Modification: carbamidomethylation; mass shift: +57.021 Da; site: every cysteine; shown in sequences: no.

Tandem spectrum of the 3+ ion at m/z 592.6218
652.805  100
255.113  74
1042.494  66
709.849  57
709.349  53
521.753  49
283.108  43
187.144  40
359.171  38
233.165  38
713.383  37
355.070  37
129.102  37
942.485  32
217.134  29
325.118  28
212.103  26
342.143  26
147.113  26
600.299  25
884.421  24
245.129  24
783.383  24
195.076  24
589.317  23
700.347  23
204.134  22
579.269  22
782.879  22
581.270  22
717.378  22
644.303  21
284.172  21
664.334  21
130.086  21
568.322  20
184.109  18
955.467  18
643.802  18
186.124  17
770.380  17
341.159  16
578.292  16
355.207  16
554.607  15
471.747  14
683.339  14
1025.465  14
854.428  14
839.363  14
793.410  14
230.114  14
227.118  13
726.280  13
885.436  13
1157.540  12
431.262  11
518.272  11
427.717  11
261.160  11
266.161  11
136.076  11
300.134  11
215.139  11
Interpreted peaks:
y(1) +K: 147.113
y(2) +H: 284.172
y(3) +A: 355.207
y(4) +Y: 518.272
y(5) +A: 589.317
y(6) +Q: 717.378
y(7) +H: 854.428
y(7)^2: 427.717
y(9) +TS: 1042.494
y(9)^2: 521.753
y(10) +D: 1157.540
y(10)^2: 579.269
y(11)^2 +F: 652.805
y(12)^2 +I: 709.349
y(13)^2 +F: 782.879
y(14)^3 +P: 554.607
b(2) +NP: 212.103
b(3) +F: 359.171
y(1)-H2O: 129.102
y(1)-NH3: 130.086
y(2)-H2O: 266.161
y(6)-NH3: 700.347
y(9)-NH3: 1025.465
y(11)-H2O^2: 643.802
y(11)-NH3^2: 644.303
b(2)-NH3: 195.076
b(3)-H2O: 341.159
b(3)-NH3: 342.143
a(2): 184.109
internal PF-CO: 217.134
internal FI-CO: 233.165
internal PF: 245.129
internal FI: 261.160
imm. Y: 136.076
y(12)^2 M+1: 709.849
y(13)^2 M+1: 783.383
Sequences that fit: {"NPFIFDTSHQAYAHK": "99%"}
Formula: C82H114N22O23 | Monoisotopic mass: 1774.8427 Da | Precursor mass error: +0.5 ppm | Backbone bonds with an ion: 13 of 14 | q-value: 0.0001 | Protein's organism: Helicobacter pylori | Observed mass: 1774.844 Da | Stretches of unproven order: T7-S8
Probable second peptide in the scan: VGGKEEITQVATISANSDHNIGK [z=4] - y(2) 204.134, y(4) 431.262, y(5) 568.322, b(6) 600.299, b(7) 713.383, y(7) 770.380, y(8) 884.421, b(9) 942.485

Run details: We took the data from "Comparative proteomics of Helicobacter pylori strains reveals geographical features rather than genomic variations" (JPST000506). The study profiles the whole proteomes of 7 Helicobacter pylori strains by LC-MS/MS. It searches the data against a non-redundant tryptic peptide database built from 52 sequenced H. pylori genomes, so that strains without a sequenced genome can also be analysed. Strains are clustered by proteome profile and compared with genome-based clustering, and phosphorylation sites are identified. Sample conditions: organism: Helicobacter pylori. The protease here was trypsin.